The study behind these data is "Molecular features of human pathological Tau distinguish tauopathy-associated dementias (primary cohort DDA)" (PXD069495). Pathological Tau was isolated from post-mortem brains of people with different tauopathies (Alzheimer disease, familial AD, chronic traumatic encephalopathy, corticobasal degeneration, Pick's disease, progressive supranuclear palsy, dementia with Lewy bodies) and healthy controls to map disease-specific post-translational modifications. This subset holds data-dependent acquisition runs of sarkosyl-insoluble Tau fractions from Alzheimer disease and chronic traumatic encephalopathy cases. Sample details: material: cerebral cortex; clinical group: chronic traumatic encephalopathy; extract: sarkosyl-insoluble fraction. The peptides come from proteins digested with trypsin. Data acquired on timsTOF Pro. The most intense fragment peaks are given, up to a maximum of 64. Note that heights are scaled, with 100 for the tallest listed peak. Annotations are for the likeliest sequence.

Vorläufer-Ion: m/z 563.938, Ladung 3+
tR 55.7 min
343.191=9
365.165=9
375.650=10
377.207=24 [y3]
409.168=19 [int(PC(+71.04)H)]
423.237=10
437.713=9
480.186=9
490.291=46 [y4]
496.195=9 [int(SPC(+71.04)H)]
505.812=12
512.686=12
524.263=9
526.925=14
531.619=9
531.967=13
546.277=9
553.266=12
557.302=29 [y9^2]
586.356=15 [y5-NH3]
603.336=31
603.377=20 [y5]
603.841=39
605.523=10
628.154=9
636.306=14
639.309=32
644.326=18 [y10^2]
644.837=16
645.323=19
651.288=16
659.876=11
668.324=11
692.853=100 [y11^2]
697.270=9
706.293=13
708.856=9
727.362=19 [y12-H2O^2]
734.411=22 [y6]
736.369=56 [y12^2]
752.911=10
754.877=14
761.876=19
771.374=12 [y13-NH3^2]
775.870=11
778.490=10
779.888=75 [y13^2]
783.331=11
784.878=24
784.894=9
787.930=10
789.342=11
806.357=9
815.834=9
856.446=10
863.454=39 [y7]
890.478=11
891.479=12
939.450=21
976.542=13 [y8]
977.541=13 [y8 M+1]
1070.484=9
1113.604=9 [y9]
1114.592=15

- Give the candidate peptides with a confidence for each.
  MSSPC(+71.04)HIEMILTEK
Probability correct: 99%